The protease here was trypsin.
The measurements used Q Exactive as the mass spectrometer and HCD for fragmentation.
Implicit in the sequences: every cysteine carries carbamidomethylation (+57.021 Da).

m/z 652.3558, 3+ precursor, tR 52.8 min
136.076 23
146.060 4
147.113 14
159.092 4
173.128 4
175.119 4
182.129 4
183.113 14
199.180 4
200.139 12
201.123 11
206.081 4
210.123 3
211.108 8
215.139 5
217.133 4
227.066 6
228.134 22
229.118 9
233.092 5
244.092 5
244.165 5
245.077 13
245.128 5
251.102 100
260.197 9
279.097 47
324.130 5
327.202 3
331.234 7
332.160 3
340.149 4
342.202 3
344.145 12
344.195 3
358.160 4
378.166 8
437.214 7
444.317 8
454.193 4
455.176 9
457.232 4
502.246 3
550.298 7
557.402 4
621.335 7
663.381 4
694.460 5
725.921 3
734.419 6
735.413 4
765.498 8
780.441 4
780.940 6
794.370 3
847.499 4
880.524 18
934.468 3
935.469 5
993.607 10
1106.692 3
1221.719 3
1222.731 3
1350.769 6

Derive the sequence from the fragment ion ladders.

The neutral mass is 1954.046 Da for the 3+ precursor at m/z 652.3558.

Stepping through the y ions from the C-terminus, beginning from water plus a proton (19.018):
y1 147.113: +128.095 = K
y2 260.197: +113.084 = L/I
y3 331.234: +71.037 = A
y4 444.317: +113.083 = L/I
y5 557.402: +113.085 = L/I
y6 694.460: +137.058 = H
y7 765.498: +71.038 = A
y8 880.524: +115.026 = D
y9 993.607: +113.083 = L/I
y10 1106.692: +113.085 = L/I
y11 1221.719: +115.027 = D
y12 1350.769: +129.050 = E
From the end of the y ladder to the whole peptide (MH+): 604.28 = a gap (residues unknown)

Stepping through the b ions from the N-terminus, beginning from a proton (1.007):
b2 279.097: +278.090 = a gap that may be D + Y, or F + M, or M + M(+15.99) (this step gives no order)
b3 378.166: +99.069 = V

b 378.166 plus y 1350.769 differs from the neutral mass plus two protons by 227.13 = a gap that may be A + R, or L/I + N, or Q + V (this step gives no order)

Partial sequence: [278.090 Da]V[227.13 Da]EDLLDAHLLALK. L = Leu or Ile.

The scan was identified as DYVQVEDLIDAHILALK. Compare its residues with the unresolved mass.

- DY: calculated 278.090, observed 278.090
- QV: calculated 227.127, observed 227.13
Calculated mass 1954.041 Da; observed 1954.046 Da.

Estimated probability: 99%
Peak assignments: 251.102 is a_2 | 279.097 is b_2 | 136.076 is Y immonium | 228.134 is internal-VQ | 880.524 is y_8 | 147.113 is y_1 | 245.077 is internal-ED | 344.145 is internal-VED | 200.139 is internal-VQ-CO | 201.123 is internal-VE-CO | 993.607 is y_9 | 229.118 is internal-VE | 260.197 is y_2 | 444.317 is y_4 | 211.108 is internal-VE-H2O | 765.498 is y_7 | 378.166 is b_3 | 331.234 is y_3 | 437.214 is internal-IDAH | 1350.769 is y_12 | 780.940 is y_14-NH3++ | 227.066 is internal-ED-H2O | 694.460 is y_6 | 324.130 is internal-DAH | 557.402 is y_5 | 340.149 is internal-EDL-H2O | 358.160 is internal-EDL | 780.441 is y_14-H2O++ | 457.232 is internal-VEDL | 342.202 is internal-DLI | 1106.692 is y_10 | 1222.731 is y_11 M+1 | 327.202 is internal-VQV | 1221.719 is y_11